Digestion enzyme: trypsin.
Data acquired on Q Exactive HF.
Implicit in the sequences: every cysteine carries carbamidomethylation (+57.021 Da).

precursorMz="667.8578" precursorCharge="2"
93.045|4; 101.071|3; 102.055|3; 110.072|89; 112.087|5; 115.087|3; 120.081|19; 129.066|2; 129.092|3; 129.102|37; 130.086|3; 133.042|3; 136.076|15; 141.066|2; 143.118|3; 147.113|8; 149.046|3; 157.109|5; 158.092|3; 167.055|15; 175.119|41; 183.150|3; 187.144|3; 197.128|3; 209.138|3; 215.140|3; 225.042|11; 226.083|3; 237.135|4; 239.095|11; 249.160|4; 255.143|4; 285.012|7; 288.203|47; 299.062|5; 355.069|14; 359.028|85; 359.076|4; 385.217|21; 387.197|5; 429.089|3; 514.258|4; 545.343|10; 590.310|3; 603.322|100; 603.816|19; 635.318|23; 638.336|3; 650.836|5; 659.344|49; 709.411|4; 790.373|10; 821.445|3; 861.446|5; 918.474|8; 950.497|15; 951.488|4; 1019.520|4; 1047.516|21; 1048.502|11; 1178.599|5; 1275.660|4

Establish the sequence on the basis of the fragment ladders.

Charge 2+ and m/z 667.8578 put the neutral mass of the precursor at 1333.701 Da.

The y ions, taken from the C-terminus, build up from water plus a proton (19.018):
y1 175.119: +156.101 = R
y2 288.203: +113.084 = L/I
y4 545.343: +257.140 = a gap that could be E + K, or R + T
y6 821.445: +276.102 = a gap that could be E + F
y7 950.497: +129.052 = E
y9 1178.599: +228.102 = a gap that could be D + L/I, or E + V, or M + P, or N + N
Whole peptide (MH+) minus the last y ion: 156.11 = R

b series, reading in from the N-terminus, initial value a proton (1.007):
b? 385.217: +384.210 = an unread stretch
b? 514.258: +129.041 = E
b? 790.373: +276.115 = a gap that could be E + F
b? 918.474: +128.101 = K
b? 1047.516: +129.042 = E
From the end of the b ladder to the whole peptide (MH+, less water): 269.18 = a gap that could be L/I + R

That gives R{228.102}E{276.115}KELR; these steps do not settle the rest. L = Leu or Ile.

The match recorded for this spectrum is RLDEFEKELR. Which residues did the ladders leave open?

LD accounts for the 228.102 gap (calc. 228.111).
FE accounts for the 276.115 gap (calc. 276.111).
Calculated mass 1333.699 Da; observed 1333.701 Da.

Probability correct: 0.99
Peak annotations:
- 102.055: imm. E
- 112.087: imm. R-NH3
- 120.081: imm. F
- 157.109: y1-H2O
- 158.092: y1-NH3
- 175.119: y1
- 288.203: y2
- 385.217: b3
- 514.258: b4
- 545.343: y4
- 659.344: p-NH3++
- 790.373: b6
- 821.445: y6
- 918.474: b7
- 950.497: y7
- 1019.520: a8
- 1047.516: b8
- 1048.502: y8-NH3
- 1178.599: y9